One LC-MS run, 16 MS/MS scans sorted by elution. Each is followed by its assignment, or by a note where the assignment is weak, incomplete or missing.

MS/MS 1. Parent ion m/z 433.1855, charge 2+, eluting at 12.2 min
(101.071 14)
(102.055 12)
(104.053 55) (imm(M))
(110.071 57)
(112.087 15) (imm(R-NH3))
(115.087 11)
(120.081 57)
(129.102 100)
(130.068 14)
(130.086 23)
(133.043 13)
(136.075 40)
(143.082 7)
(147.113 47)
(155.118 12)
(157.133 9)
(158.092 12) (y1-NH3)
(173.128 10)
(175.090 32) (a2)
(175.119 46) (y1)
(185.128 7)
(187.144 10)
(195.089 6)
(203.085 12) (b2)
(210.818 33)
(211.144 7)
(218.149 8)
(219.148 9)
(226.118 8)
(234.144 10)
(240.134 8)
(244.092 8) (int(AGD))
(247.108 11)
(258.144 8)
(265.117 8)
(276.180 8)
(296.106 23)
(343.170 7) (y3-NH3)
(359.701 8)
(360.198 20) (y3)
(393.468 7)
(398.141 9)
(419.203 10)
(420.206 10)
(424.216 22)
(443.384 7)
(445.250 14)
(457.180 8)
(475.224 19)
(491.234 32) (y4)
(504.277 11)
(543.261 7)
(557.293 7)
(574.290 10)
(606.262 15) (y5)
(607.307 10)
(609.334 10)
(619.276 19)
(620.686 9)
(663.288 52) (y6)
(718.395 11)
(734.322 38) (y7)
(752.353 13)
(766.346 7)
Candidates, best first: {"MAGDMANR": "99%"}
Bond coverage: 6 of 7; Source protein: Proliferation-associated protein 2G4-like (LOC116288113, A0A6P8HDR9)

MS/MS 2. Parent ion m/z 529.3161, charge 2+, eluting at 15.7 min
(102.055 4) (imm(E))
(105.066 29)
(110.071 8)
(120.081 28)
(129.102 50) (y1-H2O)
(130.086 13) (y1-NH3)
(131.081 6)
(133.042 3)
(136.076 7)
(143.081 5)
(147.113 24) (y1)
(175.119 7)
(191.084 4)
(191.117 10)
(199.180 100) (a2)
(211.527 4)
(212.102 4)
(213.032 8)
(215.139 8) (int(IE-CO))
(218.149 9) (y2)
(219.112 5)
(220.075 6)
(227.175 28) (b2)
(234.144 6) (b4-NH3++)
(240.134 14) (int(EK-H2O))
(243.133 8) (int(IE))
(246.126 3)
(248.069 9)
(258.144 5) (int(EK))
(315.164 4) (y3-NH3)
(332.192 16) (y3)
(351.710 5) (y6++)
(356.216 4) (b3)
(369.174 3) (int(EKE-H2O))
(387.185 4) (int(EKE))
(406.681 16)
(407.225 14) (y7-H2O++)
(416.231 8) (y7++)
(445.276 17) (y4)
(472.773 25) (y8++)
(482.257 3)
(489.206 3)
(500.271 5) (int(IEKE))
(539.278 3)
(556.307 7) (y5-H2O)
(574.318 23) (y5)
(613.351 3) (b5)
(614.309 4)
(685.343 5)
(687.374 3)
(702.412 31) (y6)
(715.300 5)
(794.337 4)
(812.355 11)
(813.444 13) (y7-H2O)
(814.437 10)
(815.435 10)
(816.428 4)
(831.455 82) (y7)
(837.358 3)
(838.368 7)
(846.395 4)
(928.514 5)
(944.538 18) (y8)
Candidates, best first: {"IIEKELNAK": "99%"}
Bond coverage: 8 of 8; Source protein: 14-3-3-like protein 2 (LOC116301142, A0A6P8IGQ7)

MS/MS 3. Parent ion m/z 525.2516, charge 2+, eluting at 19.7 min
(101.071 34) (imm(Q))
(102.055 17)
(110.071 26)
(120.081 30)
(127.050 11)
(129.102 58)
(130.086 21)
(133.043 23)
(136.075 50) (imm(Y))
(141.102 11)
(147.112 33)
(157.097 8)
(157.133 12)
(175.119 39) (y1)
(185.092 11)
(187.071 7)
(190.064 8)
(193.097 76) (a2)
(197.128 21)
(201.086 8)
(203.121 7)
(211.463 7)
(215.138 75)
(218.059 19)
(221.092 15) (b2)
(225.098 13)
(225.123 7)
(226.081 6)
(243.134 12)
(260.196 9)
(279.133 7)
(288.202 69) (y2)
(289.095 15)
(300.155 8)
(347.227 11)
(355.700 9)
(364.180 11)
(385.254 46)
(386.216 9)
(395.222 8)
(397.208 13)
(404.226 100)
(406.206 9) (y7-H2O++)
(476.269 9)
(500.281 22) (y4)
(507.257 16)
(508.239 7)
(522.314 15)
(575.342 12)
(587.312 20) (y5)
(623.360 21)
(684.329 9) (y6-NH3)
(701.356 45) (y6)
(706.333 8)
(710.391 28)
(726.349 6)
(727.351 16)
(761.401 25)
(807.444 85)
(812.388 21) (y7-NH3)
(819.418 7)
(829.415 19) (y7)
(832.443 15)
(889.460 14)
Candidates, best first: {"GYQNSPDLR": "90%"}
Bond coverage: 6 of 8; Source protein: Dedicator of cytokinesis protein 7-like (LOC116301701, A0A6P8IJN2)
Looks chimeric with: ELPSTHPIR, charge 2, m/z 525.29; its peaks: 243.134 is b2, 385.254 is y3, 522.314 is y4, 623.360 is y5, 710.391 is y6, 807.444 is y7

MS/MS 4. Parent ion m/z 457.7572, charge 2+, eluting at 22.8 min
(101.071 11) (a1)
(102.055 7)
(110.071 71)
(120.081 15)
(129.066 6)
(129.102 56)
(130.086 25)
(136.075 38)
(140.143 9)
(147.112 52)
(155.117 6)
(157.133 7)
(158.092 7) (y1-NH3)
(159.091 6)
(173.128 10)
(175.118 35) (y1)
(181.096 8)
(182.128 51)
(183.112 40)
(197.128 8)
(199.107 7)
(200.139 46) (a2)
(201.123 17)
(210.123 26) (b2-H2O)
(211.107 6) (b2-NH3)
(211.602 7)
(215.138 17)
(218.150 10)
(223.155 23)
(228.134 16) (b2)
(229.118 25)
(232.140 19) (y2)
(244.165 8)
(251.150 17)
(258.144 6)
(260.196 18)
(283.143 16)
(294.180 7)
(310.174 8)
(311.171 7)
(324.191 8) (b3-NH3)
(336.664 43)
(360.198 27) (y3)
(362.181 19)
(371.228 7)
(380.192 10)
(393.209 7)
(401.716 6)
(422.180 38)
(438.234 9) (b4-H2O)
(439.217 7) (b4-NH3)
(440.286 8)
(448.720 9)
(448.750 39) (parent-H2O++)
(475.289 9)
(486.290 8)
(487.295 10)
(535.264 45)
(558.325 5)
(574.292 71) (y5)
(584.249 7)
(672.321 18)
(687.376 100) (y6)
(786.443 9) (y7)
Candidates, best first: {"QVLDVQGR": "99%"}
Bond coverage: 6 of 7; Source protein: Vegetative incompatibility protein HET-E-1-like (LOC116296369, A0A6P8I698)

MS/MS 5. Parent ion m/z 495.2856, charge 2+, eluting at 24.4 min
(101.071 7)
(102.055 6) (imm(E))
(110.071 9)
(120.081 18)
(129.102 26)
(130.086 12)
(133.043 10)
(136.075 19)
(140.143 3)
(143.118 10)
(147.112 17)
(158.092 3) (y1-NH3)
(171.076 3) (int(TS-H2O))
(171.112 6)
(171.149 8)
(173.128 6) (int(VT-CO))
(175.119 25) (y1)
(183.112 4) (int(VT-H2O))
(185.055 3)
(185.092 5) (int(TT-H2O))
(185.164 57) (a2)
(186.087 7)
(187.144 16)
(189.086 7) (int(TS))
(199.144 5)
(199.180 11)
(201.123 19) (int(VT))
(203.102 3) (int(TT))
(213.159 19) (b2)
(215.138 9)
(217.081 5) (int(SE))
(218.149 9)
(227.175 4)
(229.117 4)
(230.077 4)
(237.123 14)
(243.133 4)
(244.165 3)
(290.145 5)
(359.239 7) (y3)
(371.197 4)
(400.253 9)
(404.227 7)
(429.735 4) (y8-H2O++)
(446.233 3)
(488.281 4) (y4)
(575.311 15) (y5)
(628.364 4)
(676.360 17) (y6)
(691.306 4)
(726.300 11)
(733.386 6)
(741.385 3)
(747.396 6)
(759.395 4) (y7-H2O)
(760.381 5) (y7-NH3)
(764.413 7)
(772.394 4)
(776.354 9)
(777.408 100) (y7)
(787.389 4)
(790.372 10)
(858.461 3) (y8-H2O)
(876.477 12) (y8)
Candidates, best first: {"IVTTSEALR": "99%"}
Bond coverage: 7 of 8; Source protein: Protein ZNRD2-like (LOC116297032, A0A6P8I0G7)

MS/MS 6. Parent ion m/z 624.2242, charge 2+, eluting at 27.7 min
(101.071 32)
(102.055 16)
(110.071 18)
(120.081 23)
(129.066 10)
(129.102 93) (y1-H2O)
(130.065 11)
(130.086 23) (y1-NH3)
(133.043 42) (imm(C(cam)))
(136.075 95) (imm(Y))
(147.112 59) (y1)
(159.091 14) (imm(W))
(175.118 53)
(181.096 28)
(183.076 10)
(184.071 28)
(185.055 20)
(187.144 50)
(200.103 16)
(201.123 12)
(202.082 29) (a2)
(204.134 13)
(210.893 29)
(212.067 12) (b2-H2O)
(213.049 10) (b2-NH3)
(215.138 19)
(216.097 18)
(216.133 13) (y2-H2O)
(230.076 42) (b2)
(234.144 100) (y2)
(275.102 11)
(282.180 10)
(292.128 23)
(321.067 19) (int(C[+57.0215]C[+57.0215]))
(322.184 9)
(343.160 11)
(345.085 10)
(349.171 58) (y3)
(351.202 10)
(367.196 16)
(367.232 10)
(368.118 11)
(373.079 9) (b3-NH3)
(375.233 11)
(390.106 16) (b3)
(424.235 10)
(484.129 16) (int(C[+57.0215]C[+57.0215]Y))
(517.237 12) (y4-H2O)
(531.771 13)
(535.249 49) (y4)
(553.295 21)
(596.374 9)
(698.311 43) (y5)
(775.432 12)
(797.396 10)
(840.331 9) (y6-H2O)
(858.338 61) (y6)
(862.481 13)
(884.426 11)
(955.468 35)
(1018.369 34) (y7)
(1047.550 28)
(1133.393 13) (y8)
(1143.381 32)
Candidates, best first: {"NDC[+57.0215]C[+57.0215]YWDSK": "99%"}
Bond coverage: 8 of 8; Source protein: Uncharacterized protein LOC116303469 (LOC116303469, A0A6P8IRK1)

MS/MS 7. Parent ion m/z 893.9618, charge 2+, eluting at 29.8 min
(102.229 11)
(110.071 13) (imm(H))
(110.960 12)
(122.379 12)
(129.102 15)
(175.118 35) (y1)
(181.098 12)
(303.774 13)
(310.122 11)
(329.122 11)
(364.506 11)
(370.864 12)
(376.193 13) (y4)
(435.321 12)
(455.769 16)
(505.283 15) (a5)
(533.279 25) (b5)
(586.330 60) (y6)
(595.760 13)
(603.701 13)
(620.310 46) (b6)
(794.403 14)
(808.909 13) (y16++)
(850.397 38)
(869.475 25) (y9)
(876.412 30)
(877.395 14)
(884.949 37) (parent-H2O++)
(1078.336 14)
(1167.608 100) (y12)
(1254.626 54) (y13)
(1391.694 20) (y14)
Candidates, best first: {"LGPQHSPSNPSVPLGGSR": "90%"}
Bond coverage: 8 of 17; Source protein: Ras-related protein Rab-2 (LOC116298756, A0A6P8ID22)

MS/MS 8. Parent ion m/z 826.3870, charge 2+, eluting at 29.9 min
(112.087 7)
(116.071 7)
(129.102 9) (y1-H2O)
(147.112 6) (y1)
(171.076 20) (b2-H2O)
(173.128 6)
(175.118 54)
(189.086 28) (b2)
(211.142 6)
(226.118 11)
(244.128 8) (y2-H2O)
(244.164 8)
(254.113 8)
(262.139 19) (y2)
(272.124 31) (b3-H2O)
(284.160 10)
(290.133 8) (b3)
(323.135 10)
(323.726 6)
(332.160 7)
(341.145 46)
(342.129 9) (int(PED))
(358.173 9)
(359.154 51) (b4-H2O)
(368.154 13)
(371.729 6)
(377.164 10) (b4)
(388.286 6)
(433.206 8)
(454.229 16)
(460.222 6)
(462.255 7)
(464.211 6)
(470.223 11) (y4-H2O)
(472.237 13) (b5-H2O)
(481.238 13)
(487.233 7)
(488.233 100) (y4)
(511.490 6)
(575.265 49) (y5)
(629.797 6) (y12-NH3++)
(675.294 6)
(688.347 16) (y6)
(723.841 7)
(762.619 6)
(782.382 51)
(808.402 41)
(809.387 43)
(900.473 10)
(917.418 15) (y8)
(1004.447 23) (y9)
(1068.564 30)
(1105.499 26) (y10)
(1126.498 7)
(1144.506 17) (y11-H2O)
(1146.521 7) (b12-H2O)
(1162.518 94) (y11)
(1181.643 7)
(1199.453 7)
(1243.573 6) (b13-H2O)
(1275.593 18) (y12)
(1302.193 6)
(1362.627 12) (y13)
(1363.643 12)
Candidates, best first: {"STTSIGTSNDLSPEDK": "99%"}
Bond coverage: 12 of 15; Source protein: Uncharacterized protein LOC116307200 (LOC116307200, A0A6P8J5M3)

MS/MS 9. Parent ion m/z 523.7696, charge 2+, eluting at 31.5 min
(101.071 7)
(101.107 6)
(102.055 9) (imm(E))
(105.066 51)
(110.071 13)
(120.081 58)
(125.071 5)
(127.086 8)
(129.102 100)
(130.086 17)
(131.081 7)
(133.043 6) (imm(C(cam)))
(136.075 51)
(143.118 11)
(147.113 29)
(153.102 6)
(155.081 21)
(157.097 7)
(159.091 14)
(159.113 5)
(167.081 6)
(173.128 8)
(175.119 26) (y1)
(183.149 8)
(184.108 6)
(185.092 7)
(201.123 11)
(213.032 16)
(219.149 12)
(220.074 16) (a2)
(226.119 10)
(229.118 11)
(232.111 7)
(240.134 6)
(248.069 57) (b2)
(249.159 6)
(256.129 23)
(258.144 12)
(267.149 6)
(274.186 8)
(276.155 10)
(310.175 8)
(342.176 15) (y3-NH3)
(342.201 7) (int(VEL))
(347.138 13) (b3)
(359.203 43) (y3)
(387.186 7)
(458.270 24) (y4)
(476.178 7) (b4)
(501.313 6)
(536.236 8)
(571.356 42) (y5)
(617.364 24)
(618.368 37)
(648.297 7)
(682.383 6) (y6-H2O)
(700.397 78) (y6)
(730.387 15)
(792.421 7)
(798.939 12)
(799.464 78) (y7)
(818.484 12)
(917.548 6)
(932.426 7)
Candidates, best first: {"SC[+57.0215]VELVPSR": "99%"}
Bond coverage: 6 of 8

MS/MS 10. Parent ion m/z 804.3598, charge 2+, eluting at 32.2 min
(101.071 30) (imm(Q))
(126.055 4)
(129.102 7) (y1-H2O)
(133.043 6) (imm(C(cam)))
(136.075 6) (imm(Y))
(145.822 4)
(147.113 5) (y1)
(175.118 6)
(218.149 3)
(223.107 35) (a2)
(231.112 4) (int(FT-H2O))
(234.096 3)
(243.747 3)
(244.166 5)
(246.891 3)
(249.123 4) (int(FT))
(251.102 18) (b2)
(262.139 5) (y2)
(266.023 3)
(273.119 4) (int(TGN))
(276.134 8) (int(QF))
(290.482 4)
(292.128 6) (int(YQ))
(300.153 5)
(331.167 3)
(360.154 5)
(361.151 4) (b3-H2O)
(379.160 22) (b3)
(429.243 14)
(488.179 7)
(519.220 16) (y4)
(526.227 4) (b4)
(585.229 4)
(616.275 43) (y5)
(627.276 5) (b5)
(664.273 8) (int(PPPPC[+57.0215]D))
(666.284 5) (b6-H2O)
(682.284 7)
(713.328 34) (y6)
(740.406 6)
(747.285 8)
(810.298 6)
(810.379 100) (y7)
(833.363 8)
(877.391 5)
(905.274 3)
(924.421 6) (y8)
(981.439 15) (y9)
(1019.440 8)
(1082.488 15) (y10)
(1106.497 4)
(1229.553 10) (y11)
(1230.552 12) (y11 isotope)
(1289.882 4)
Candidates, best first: {"SYQFTGNPPPPC[+57.0215]DK": "99%"}
Bond coverage: 11 of 13; Source protein: Uncharacterized protein LOC116298543 (LOC116298543, A0A6P8ICS9)

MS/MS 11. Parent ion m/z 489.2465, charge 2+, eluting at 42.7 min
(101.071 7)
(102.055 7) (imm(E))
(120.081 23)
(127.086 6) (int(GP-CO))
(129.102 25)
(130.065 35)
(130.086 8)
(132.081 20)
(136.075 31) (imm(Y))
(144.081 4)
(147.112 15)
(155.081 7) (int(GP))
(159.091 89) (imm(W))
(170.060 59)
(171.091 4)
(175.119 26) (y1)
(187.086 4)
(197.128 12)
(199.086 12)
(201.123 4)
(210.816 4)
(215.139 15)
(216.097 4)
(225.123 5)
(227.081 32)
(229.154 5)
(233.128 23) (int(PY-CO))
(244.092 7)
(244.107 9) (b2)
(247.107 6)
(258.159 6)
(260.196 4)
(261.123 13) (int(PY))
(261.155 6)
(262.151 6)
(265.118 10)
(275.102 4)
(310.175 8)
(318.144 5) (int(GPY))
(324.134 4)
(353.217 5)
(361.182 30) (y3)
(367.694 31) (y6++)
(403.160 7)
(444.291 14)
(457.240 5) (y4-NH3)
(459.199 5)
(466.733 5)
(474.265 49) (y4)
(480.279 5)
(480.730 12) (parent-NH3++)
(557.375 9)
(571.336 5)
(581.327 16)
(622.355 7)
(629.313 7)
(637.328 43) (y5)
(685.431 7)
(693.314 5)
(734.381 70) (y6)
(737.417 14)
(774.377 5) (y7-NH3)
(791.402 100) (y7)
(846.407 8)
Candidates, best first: {"WGPYLGER": "99%"}
Bond coverage: 6 of 7; Source protein: Uncharacterized protein YMR196W-like isoform X1 (LOC116293963, A0A6P8HXD4)

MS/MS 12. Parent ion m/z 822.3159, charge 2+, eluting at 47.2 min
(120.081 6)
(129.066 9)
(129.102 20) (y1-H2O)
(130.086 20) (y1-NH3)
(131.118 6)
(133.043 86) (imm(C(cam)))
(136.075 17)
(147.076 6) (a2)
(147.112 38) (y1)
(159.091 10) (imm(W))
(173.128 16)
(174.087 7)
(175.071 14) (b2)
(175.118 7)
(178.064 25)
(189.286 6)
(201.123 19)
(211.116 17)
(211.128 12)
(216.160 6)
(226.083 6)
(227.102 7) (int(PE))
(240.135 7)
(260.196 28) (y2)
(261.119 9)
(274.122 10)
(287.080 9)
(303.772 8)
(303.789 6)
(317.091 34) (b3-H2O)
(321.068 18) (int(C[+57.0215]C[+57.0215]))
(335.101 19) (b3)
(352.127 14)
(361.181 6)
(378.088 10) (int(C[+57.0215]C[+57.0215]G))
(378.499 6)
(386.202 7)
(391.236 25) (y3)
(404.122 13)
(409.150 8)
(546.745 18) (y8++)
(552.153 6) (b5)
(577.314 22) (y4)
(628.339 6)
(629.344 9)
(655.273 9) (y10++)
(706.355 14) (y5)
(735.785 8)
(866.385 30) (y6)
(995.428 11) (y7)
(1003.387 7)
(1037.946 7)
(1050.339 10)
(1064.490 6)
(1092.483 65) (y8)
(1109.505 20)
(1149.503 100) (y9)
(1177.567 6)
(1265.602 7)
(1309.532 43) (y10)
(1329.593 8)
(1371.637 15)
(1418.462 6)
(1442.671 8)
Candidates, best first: {"SSC[+57.0215]C[+57.0215]GPEC[+57.0215]EWMIK": "90%"}
Bond coverage: 11 of 12; Source protein: Uncharacterized protein LOC116304236 (LOC116304236, A0A6P8ISD3)

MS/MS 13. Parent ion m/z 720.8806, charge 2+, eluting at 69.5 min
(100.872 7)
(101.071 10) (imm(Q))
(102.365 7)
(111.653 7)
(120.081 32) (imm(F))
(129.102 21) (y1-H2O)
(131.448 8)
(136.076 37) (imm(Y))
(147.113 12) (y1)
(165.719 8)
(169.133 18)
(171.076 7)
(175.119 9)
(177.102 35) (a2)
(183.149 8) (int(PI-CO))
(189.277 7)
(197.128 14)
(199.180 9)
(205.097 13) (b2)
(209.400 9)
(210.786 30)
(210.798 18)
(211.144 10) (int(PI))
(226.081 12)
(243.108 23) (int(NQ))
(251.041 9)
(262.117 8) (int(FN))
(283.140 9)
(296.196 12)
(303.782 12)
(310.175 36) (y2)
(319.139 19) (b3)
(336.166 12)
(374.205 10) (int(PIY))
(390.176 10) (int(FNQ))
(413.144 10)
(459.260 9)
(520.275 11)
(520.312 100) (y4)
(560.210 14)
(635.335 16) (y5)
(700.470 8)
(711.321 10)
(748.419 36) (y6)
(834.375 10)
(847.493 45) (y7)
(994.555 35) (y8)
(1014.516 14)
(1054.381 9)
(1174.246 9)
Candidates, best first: {"GFNQFVLDPIYK": "99%"}
Bond coverage: 9 of 11; Source protein: Translation elongation factor 2-like (LOC116294198, A0A6P8HY58)

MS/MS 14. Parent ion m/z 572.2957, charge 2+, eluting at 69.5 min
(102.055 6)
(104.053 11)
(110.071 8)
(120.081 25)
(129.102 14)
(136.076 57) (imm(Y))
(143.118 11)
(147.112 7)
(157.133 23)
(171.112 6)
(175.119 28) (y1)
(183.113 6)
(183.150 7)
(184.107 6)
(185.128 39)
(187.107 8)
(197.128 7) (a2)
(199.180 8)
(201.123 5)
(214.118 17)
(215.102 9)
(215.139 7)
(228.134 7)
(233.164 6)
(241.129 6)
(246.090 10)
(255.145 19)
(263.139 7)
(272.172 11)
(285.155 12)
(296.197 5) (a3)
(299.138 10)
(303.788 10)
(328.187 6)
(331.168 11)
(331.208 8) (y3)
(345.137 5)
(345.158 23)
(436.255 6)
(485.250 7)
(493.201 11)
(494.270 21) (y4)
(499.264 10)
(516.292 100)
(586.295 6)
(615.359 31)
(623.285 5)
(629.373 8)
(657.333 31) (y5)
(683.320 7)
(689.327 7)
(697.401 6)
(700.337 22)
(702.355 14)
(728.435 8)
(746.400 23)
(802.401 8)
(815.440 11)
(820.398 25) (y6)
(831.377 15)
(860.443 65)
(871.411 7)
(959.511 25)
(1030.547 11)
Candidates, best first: {"[-17.0265]-QLVYYYGVR": "99%"}
Bond coverage: 5 of 8; Source protein: Aminopeptidase N-like (LOC116293747, A0A6P8HWU7)

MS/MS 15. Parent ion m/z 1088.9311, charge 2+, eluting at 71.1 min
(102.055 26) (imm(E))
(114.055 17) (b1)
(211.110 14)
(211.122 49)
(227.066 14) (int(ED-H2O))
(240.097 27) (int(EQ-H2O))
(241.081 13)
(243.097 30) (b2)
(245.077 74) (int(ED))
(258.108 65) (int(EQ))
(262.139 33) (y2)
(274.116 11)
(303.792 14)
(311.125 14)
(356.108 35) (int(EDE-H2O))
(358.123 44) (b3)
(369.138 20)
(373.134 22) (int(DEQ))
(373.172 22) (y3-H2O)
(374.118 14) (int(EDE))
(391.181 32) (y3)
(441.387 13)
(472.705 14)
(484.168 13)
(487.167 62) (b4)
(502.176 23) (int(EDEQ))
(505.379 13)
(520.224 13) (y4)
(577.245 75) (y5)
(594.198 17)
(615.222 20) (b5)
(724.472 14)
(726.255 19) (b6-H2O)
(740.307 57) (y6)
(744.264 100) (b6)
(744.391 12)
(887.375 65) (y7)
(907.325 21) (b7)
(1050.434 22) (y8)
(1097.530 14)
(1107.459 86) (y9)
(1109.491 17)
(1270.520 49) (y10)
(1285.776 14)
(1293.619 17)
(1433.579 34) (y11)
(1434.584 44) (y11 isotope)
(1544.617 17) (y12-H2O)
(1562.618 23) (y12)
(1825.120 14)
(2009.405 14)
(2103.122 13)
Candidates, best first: {"[+42.0106]-AEDEQEYYGYFYGEEDK": "99%"}
Bond coverage: 15 of 16; Source protein: Alpha-actinin-1-like (LOC116297027, A0A6P8HXB0)

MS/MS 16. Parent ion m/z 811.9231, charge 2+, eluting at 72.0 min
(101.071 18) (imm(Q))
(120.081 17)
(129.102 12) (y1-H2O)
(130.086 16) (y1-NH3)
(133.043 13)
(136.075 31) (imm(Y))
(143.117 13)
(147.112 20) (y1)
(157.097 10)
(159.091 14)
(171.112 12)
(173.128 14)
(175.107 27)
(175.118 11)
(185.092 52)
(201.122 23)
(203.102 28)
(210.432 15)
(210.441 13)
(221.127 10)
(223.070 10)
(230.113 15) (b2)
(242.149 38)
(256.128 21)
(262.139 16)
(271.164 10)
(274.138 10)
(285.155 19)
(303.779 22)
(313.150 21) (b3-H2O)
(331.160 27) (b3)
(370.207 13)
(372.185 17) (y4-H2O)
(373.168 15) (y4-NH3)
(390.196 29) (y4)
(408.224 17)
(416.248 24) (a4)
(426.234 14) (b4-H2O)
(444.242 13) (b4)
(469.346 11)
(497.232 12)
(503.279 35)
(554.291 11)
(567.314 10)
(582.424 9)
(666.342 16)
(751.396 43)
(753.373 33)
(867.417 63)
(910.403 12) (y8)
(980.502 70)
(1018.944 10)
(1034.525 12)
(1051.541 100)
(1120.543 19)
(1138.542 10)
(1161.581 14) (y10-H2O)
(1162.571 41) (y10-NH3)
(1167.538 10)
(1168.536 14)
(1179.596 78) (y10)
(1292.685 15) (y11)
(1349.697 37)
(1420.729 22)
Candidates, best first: {"TQTLLRIEYDADGK": "80%", "TQTLLRIEYDAGDK": "5%"}

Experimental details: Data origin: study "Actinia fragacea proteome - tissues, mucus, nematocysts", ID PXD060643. Biological source: Actinia fragacea. Experimental condition: material: nematocysts; extract: SDT buffer protein extract, trypsin digest. Digestion of the proteins employed trypsin. Analysis was carried out on Q Exactive HF.